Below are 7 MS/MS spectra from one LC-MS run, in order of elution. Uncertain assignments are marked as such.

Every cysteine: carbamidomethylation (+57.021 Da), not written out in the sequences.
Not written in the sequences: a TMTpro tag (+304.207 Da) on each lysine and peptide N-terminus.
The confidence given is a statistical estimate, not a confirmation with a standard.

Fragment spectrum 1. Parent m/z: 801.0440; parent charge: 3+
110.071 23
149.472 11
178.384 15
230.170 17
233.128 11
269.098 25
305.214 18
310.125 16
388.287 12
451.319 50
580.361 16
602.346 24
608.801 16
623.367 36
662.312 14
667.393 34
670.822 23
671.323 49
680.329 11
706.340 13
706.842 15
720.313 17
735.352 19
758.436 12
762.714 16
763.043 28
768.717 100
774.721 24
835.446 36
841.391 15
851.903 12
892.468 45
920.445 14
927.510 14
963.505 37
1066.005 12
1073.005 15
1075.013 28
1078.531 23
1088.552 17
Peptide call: S[+79.9663]LDGVSENHDAGPDGDK
Assignment confidence: 99%
Fragment annotation: {"110.07": "immonium H", "305.21": "tag ion", "451.32": "y(1)", "602.35": "b(3)-H3PO4", "623.37": "y(3)", "670.82": "b(10)-H3PO4(2+)", "706.34": "b(11)-H3PO4(2+)", "706.84": "b(11)-H3PO4(2+) M+1", "758.44": "b(5)-H3PO4", "835.45": "y(5)", "892.47": "y(6)", "963.51": "y(7)", "1078.53": "y(8)", "1088.55": "b(8)-H3PO4"}

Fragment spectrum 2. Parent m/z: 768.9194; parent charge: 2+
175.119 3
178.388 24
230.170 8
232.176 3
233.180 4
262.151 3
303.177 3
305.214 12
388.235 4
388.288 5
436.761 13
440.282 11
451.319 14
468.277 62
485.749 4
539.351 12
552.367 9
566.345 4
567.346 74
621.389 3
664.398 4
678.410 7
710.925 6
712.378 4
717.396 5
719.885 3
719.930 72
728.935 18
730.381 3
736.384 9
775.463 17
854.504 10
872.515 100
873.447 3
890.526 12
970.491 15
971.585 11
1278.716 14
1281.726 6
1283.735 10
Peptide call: YVPPGS[+79.9663]TK
Assignment confidence: 98%
Fragment annotation: {"305.21": "tag ion", "388.24": "y(5)-H3PO4(2+)", "436.76": "y(6)-H3PO4(2+)", "440.28": "a(1)", "451.32": "y(1)", "468.28": "b(1)", "485.75": "y(6)(2+)", "539.35": "a(2)", "552.37": "y(2)", "567.35": "b(2)", "621.39": "y(3)-H3PO4", "664.40": "b(3)", "678.41": "y(4)-H3PO4", "719.93": "precursor-H3PO4(2+)", "775.46": "y(5)-H3PO4", "872.52": "y(6)-H3PO4", "873.45": "y(5)", "970.49": "y(6)", "971.59": "y(7)-H3PO4"}

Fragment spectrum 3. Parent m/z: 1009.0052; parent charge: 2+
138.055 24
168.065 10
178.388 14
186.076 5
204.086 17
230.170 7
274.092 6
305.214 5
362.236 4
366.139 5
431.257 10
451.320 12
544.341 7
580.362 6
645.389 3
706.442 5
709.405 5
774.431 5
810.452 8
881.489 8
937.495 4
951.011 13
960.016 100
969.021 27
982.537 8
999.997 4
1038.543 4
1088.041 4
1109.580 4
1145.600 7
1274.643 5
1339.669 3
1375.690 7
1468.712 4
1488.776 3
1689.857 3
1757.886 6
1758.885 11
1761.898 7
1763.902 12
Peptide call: GS[+79.9663]ITEYTATEEK
Assignment confidence: 99%
Fragment annotation: {"305.21": "tag ion", "362.24": "b(1)", "431.26": "b(2)-H3PO4", "451.32": "y(1)", "544.34": "b(3)-H3PO4", "580.36": "y(2)", "645.39": "b(4)-H3PO4", "709.41": "y(3)", "774.43": "b(5)-H3PO4", "810.45": "y(4)", "881.49": "y(5)", "937.50": "b(6)-H3PO4", "960.02": "precursor-H3PO4(2+)", "982.54": "y(6)", "1000.00": "precursor-H2O(2+)", "1038.54": "b(7)-H3PO4", "1109.58": "b(8)-H3PO4", "1145.60": "y(7)", "1274.64": "y(8)", "1339.67": "b(10)-H3PO4", "1375.69": "y(9)", "1468.71": "b(11)-H3PO4", "1488.78": "y(10)"}

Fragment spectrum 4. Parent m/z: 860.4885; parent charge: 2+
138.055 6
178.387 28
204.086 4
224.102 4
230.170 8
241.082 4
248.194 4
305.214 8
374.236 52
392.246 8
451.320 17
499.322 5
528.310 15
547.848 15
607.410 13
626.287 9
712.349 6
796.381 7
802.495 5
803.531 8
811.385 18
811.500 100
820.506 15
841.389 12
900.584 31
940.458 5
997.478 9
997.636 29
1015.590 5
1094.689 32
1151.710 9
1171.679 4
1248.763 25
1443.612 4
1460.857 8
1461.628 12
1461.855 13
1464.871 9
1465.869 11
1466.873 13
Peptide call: S[+79.9663]PGPPPPVGVK
Assignment confidence: 99%
Fragment annotation: {"305.21": "tag ion", "451.32": "y(1)", "499.32": "y(7)(2+)", "528.31": "b(3)-H3PO4", "547.85": "y(8)(2+)", "607.41": "y(3)", "626.29": "b(3)", "803.53": "y(5)", "811.50": "precursor-H3PO4(2+)", "900.58": "y(6)", "997.64": "y(7)", "1015.59": "b(8)-H3PO4", "1094.69": "y(8)", "1151.71": "y(9)", "1171.68": "b(10)-H3PO4", "1248.76": "y(10)"}

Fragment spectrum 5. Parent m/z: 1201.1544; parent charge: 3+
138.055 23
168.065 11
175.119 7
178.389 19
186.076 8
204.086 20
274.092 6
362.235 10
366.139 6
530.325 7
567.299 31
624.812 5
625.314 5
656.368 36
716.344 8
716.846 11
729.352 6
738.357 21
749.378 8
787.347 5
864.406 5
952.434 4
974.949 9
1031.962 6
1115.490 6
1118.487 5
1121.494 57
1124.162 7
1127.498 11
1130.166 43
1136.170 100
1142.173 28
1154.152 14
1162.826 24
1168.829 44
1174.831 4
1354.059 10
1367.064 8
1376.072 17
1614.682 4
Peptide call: GPAGS[+79.9663]PCEEGDDVEEDGTS[+79.9663]DLRDEASSVTR
Assignment confidence: 65%
Close rivals: GPAGS[+79.9663]PCEEGDDVEEDGT[+79.9663]SDLRDEASSVTR (25%)
The doubt is over which residue is modified.
Fragment annotation under the best match: {"175.12": "y(1)", "362.24": "b(1)", "530.33": "b(3)", "567.30": "y(10)(2+)", "624.81": "y(11)(2+)", "625.31": "y(11)(2+) M+1", "656.37": "b(5)-H3PO4", "738.36": "y(14)-H3PO4(2+)", "749.38": "y(7)", "787.35": "y(14)(2+)", "864.41": "y(8)", "1031.96": "y(19)-H3PO4(2+)"}

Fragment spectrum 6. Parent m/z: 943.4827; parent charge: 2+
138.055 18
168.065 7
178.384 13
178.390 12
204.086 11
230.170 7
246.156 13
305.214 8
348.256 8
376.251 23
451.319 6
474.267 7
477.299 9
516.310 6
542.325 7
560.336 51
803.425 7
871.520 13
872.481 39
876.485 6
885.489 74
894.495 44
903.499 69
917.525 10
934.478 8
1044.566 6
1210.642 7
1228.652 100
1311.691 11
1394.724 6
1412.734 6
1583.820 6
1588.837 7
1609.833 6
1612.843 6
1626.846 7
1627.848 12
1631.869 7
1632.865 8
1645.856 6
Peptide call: ATT[+79.9663]PSQLSIEVEAR
Assignment confidence: 98%
Fragment annotation: {"246.16": "y(2)", "305.21": "tag ion", "348.26": "a(1)", "376.25": "b(1)", "474.27": "y(4)", "477.30": "b(2)", "560.34": "b(3)-H3PO4", "803.43": "y(7)", "872.48": "b(6)-H3PO4", "894.50": "precursor-H3PO4(2+)", "934.48": "precursor-H2O(2+)", "1044.57": "y(9)", "1210.64": "y(11)-H2O", "1228.65": "y(11)", "1311.69": "y(12)-H3PO4"}

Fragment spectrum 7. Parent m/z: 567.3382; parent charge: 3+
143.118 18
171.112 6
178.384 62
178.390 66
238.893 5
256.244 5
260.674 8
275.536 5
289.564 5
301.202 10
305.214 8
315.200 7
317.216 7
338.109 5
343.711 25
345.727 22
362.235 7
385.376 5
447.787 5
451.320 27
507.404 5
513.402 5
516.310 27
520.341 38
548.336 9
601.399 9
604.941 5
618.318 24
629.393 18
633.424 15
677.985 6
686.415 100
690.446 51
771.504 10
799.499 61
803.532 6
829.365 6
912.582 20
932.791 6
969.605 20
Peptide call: GPGIGLLGIS[+79.9663]K
Assignment confidence: 99%
Fragment annotation: {"143.12": "internal-GI-CO", "171.11": "internal-GI", "260.67": "y(2)-H3PO4(2+)", "305.21": "tag ion", "317.22": "y(3)-H3PO4(2+)", "338.11": "internal-GIS[+79.9663]", "345.73": "y(4)-H3PO4(2+)", "362.24": "b(1)", "451.32": "y(1)", "516.31": "b(3)", "520.34": "y(2)-H3PO4", "601.40": "a(4)", "618.32": "y(2)", "629.39": "b(4)", "633.42": "y(3)-H3PO4", "686.42": "b(5)", "690.45": "y(4)-H3PO4", "771.50": "a(6)", "799.50": "b(6)", "803.53": "y(5)-H3PO4", "912.58": "b(7)", "969.61": "b(8)"}

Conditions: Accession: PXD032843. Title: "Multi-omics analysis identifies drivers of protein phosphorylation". The sample material stems from Mus musculus. Sample details: strain: Collaborative Cross strains (mixed in multiplex); material: kidney; treatment: fasted 6 hours; extract: Fe-NTA phosphopeptide enrichment; multiplexed samples: male and female mice of 58 Collaborative Cross strains plus pooled reference. Protease used: trypsin. Which fragmentation method? HCD.